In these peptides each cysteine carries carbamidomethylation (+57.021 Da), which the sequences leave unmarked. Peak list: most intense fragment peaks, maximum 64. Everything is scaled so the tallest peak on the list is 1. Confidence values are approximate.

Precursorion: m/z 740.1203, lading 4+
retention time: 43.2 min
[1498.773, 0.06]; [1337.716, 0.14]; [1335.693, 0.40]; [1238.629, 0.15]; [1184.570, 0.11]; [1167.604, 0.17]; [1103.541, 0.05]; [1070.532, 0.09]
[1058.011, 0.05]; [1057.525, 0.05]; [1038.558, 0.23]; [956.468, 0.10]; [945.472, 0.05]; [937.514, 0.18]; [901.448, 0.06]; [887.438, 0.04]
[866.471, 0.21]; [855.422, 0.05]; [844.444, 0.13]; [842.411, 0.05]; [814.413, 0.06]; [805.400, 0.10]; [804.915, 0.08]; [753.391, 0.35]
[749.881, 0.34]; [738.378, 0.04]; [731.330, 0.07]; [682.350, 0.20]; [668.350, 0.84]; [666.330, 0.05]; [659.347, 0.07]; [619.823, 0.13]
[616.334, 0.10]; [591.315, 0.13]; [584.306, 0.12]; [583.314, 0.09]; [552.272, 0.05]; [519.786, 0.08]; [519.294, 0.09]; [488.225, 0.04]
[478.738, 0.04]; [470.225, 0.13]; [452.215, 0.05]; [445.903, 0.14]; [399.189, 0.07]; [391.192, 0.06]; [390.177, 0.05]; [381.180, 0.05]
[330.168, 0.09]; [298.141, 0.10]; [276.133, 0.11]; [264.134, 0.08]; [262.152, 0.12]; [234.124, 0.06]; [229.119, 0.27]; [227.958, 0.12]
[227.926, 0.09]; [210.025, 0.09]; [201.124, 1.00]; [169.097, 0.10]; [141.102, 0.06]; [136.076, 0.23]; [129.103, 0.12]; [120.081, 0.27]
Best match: DITGTLKDPENFQYPAETALAYKESR, 99%
PTMs: none; Elemental formula: C131H201N33O45; Calculated mass: 2956.4454 Da; Backbone bonds with an ion: 18 of 25; Precursor neutral mass: 2956.452 Da
Fragment ions: 262.15 -> y2, 391.19 -> y3, 519.29 -> y4, 682.35 -> y5, 753.39 -> y6, 866.47 -> y7, 937.51 -> y8, 1038.56 -> y9, 519.79 -> y9^2, 1167.60 -> y10, 584.31 -> y10^2, 1238.63 -> y11, 619.82 -> y11^2, 1335.69 -> y12, 668.35 -> y12^2, 445.90 -> y12^3, 1498.77 -> y13, 749.88 -> y13^2, 887.44 -> y15^2, 1057.53 -> y18^2, 229.12 -> b2, 330.17 -> b3, 844.44 -> b8, 1070.53 -> b10, 1184.57 -> b11, 666.33 -> b12^2, 659.35 -> y12-H2O^2, 804.92 -> y14-H2O^2, 805.40 -> y14-NH3^2, 470.23 -> b5-H2O, 583.31 -> b6-H2O, 201.12 -> a2, 141.10 -> internal PA-CO, 169.10 -> internal PA, 276.13 -> internal FQ, 298.14 -> internal PAE, 390.18 -> internal NFQ, 399.19 -> internal PAET, 120.08 -> imm F, 136.08 -> imm Y

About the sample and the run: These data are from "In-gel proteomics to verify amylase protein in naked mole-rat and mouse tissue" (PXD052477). The study covers Mus musculus and Heterocephalus glaber. Conditions of this sample: extract: in-gel tryptic digest. The peptides result from digestion with trypsin. Instrument used: Orbitrap Exploris 480. Fragmentation used: HCD.